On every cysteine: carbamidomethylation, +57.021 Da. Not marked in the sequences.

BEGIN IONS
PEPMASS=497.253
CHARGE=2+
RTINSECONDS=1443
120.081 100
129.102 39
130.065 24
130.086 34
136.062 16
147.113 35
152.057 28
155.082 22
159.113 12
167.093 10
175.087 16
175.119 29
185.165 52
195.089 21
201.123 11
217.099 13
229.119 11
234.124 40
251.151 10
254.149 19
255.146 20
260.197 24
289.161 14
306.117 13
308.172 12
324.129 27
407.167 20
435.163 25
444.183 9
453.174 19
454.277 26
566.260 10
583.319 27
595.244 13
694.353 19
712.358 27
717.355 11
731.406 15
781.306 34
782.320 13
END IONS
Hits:
- [Gln->pyro-Glu]-QAVEEGHLK (99%)
Mods: cyclisation to pyroglutamate on the N-terminus; Backbone bonds with an ion: 5 of 8; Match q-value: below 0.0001; Organism: Proteus mirabilis
Fragment ions: 129.10 [y1-H2O], 130.09 [y1-NH3], 147.11 [y1], 155.08 [a2], 254.15 [a3], 260.20 [y2], 306.12 [int(EGH-H2O)], 308.17 [int(GHL)], 324.13 [int(EGH)], 453.17 [int(EEGH)], 454.28 [y4], 583.32 [y5], 694.35 [y6-H2O], 712.36 [y6]

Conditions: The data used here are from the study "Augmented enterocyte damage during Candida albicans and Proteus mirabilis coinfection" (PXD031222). Species listed for the study: Candida albicans and Proteus mirabilis HI4320. The sample: strain: HI4320; medium: KBM cell culture medium; treatment: none (unconditioned medium); time: 5 h. Proteolysis: trypsin. The instrument was Q Exactive HF.